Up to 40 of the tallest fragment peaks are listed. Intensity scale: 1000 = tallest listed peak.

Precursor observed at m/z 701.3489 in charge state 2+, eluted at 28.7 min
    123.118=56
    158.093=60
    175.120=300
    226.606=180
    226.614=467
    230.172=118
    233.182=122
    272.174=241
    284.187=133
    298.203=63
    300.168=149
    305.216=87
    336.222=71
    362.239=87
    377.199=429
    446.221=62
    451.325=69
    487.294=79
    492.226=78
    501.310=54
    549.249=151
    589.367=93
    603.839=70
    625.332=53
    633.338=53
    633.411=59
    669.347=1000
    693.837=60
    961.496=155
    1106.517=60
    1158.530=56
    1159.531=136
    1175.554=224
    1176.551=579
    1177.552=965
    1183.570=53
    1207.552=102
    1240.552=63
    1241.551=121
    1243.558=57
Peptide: (tmtpro)-GLNSSM(ox)DMAR
Certainty: strong
Modified residues: a TMTpro tag on the N-terminus and oxidation on M6
Calculated mass: 1400.6713 Da
Error: +8.5 ppm
Explained intensity: 33%
Bonds covered: 5 of 9
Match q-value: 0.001
Annotation:
mz,ion
669.347,precursor-CH4SO 2+
377.199,y3
175.120,y1
961.496,b7-CH4SO
589.367,b3
362.239,b1
305.216,whole tag
492.226,y4
158.093,y1-NH3

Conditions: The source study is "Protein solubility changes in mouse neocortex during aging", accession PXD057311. Species: Mus musculus. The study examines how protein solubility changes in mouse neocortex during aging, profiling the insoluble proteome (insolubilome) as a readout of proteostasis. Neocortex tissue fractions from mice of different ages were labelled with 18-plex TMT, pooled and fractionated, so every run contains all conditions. Sample conditions: run type: fraction series; material: neocortex; fraction: basic pH fraction 64. Peptides were produced with trypsin as the protease. The fragmentation method was HCD, and the measurements were made on Orbitrap Exploris 480.